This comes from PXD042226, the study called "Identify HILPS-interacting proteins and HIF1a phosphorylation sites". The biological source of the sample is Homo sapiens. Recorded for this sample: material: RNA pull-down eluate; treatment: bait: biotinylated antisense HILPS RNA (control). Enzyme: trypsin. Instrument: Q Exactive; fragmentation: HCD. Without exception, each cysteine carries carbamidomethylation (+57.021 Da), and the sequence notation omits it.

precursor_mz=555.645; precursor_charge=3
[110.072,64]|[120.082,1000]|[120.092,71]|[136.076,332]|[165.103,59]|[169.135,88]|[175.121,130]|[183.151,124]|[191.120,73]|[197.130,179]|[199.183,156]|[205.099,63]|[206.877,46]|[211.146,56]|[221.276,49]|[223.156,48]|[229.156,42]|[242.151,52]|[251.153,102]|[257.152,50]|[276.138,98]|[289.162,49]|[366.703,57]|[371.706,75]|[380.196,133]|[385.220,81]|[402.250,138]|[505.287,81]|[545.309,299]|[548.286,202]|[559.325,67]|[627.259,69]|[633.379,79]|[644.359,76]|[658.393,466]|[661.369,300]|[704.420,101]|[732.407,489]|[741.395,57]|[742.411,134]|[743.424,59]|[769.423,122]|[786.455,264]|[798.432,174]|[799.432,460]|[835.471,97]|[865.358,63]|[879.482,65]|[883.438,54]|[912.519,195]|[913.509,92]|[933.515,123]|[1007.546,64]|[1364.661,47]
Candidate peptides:
1. HLEPALAFQLE[+14.0157]LNR: 0.90
Modifications: methylation on E11; Formula: C76H121N21O21; Monoisotopic mass: 1663.9046 Da; Matched intensity: 61%; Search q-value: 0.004; Residues the ladder does not order: H1-L2, P4-A5
Interpreted peaks:
110.07 imm H
120.08 imm F
175.12 y1+
223.16 a2+
229.16 internal LE[+14.0157]-CO
242.15 internal QL
251.15 b2+
257.15 internal LE[+14.0157]
276.14 internal FQ
289.16 y2+
366.70 b7++
380.20 b3+
385.22 y3-NH3+
402.25 y3+
545.31 y4+
548.29 b5+
559.33 y9++
633.38 a6+
658.39 y5+
661.37 b6+
704.42 a7+
732.41 b7+
769.42 y6-NH3+
786.46 y6+
879.48 b8+
933.52 y7+
1007.55 b9+